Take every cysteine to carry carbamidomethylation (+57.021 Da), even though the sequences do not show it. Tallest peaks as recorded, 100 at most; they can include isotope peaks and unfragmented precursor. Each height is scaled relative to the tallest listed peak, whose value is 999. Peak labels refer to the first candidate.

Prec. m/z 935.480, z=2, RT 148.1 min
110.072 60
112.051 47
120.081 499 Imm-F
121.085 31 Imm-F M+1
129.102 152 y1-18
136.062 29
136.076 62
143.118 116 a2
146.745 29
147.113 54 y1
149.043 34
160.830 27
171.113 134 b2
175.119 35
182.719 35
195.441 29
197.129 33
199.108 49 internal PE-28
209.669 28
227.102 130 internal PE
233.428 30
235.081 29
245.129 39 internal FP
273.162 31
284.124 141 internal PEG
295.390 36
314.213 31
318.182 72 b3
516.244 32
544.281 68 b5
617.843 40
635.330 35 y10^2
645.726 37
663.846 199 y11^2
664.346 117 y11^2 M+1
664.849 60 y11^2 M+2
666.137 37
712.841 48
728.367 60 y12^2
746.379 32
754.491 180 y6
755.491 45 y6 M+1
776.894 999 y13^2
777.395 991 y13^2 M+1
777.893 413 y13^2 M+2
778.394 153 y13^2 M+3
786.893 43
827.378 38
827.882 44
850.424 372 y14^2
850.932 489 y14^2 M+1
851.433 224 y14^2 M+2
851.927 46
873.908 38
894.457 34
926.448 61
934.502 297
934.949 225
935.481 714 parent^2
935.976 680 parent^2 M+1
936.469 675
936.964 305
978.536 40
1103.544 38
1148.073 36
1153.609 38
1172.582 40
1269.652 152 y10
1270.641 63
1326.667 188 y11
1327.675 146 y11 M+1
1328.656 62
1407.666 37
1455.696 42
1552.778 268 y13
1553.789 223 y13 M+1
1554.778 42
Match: AVFPEGPCEEPLQLRK (high, 90%)
Molecular formula: C83H132N22O25S | Monoisotopic mass: 1868.9455 Da | Cleavages seen: 7 of 15 | Residues whose order the peaks leave open: A1-V2, P7-E10, P11-R15

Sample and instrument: Origin (species): Homo sapiens. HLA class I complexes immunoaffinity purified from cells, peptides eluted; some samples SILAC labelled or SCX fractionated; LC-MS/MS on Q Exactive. Fragmentation was done with HCD.